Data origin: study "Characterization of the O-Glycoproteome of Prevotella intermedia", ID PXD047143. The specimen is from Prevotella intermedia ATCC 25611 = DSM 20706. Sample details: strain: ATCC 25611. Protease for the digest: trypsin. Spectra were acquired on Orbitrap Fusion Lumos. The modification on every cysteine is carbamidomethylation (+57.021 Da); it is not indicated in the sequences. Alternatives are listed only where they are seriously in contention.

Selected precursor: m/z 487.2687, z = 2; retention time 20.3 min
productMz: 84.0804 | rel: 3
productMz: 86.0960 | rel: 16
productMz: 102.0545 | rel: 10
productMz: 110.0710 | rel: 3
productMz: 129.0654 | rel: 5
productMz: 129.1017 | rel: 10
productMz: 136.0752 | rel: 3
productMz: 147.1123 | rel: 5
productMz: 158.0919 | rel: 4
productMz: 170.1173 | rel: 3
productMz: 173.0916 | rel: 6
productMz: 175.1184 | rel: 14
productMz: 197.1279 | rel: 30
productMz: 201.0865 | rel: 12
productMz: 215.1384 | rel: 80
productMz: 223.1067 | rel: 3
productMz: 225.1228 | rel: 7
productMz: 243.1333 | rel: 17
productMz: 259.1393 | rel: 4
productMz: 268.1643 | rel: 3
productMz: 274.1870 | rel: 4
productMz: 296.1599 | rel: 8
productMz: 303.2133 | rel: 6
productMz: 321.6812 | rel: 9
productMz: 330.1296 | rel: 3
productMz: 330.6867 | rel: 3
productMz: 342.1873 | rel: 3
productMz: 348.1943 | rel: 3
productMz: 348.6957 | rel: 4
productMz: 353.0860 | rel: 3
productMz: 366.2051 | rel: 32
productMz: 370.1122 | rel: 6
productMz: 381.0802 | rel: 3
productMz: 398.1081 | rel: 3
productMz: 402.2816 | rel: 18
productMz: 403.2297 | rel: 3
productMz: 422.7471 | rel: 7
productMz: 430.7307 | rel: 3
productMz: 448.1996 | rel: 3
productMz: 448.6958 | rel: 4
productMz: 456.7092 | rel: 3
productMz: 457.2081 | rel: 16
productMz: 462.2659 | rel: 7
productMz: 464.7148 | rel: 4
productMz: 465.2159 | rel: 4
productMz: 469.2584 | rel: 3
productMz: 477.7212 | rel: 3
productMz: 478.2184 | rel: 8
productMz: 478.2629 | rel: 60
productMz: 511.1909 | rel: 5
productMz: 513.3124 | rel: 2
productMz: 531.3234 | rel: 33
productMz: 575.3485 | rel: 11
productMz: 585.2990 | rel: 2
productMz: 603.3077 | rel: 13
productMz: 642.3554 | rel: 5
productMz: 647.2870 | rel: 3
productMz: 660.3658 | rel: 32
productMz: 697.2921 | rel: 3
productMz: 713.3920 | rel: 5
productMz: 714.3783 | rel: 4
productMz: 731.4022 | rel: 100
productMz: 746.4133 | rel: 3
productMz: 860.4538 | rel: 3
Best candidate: EIAEEVRK - 99%
Chemical formula: C41H72N12O15
Error: -1.2 ppm
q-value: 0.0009
Species: Prevotella intermedia
Identified fragments:
731.4022: y_6
215.1384: a_2
478.2629: precursor-H2O²⁺
531.3234: y_4
660.3658: y_5
366.2051: y_6²⁺
402.2816: y_3
243.1333: b_2
86.0960: immonium L/I
201.0865: int(AE)
129.1017: y_1-H2O
102.0545: a_1
321.6812: y_5-H2O²⁺
296.1599: b_3-H2O
225.1228: b_2-H2O
422.7471: y_7²⁺
303.2133: y_2
173.0916: int(AE-CO)
642.3554: y_5-H2O
147.1123: y_1
713.3920: y_6-H2O
714.3783: y_6-NH3
84.0804: immonium K-NH3
330.6867: y_5²⁺
330.1296: int(AEE)
513.3124: y_4-H2O